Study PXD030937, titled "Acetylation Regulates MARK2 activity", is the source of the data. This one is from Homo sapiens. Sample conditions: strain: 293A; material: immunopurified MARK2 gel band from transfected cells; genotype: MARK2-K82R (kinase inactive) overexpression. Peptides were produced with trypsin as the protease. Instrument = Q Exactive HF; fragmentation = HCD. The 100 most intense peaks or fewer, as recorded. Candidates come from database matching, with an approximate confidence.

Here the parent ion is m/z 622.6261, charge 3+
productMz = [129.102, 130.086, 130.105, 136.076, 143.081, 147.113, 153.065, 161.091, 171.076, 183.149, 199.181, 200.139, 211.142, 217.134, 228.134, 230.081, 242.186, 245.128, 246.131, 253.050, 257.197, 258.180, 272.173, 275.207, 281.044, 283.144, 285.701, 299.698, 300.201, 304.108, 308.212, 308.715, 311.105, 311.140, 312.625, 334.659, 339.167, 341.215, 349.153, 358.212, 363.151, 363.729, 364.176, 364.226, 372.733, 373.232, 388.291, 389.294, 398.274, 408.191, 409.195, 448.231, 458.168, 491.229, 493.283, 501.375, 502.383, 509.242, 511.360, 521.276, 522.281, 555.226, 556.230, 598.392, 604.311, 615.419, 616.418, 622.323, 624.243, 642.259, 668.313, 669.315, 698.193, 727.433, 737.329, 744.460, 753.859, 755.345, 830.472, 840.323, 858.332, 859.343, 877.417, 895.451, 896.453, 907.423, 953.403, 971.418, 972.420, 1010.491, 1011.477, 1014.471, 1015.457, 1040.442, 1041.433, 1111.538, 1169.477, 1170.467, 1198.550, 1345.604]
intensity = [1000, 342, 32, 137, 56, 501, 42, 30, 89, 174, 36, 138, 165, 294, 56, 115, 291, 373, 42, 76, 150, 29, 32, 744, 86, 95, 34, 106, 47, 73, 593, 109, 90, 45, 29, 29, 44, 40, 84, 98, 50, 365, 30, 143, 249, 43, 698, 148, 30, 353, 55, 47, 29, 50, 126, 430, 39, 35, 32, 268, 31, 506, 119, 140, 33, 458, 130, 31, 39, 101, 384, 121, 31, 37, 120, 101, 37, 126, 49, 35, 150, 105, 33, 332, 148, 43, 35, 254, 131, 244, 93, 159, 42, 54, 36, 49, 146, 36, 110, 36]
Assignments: y(1) 147.113 | y(2) 275.207 | y(3) 388.291 | y(4) 501.375 | y(5) 615.419 | y(5)++ 308.212 | y(6) 744.460 | y(6)++ 372.733 | y(7) 895.451 | y(7)++ 448.231 | y(8) 1010.491 | y(9) 1111.538 | y(10) 1198.550 | y(11) 1345.604 | b(2) 211.142 | b(3) 358.212 | b(4) 521.276 | b(5) 668.313 | b(6) 755.345 | b(8) 971.418 | y(1)-H2O 129.102 | y(1)-NH3 130.086 | y(2)-H2O 257.197 | y(2)-NH3 258.180 | y(5)-NH3 598.392 | y(5)-NH3++ 299.698 | y(6)-NH3 727.433 | y(6)-H2O++ 363.729 | b(5)-CH4SO 604.311 | b(6)-H2O 737.329 | b(8)-CH4SO 907.423 | b(8)-H2O 953.403 | a(2) 183.149 | a(4) 493.283 | int(NL-CO) 200.139 | int(PF-CO) 217.134 | int(NL) 228.134 | int(LK) 242.186 | int(PF) 245.128 | int(C(triox)E-CO) 253.050 | int(C(triox)E) 281.044 | int(FY-CO) 283.144 | int(YM(ox)) 311.105 | int(FY) 311.140 | int(NLL) 341.215 | int(PFY) 408.191 | int(PFYM(ox)) 555.226 | int(PFYM(ox)S) 642.259 | Imm-Y 136.076 | y(1)-H2O isotope 130.105 | int(PF) isotope 246.131 | y(5)-NH3++ isotope 300.201 | y(5)++ isotope 308.715 | y(6)++ isotope 373.232 | y(3) isotope 389.294 | int(PFY) isotope 409.195 | y(4) isotope 502.383 | b(4) isotope 522.281 | int(PFYM(ox)) isotope 556.230 | y(5) isotope 616.418 | b(5) isotope 669.315 | y(7) isotope 896.453 | b(8) isotope 972.420
Leading candidate: IPFYM(ox)STDC(triox)ENLLKK, 85%
Modifications: oxidation on M5 and trioxidation on C9 | Calculated mass: 1864.8587 Da | Bond coverage: 13 of 14 | Observed mass: 1864.856 Da | Order taken from the database: I1-P2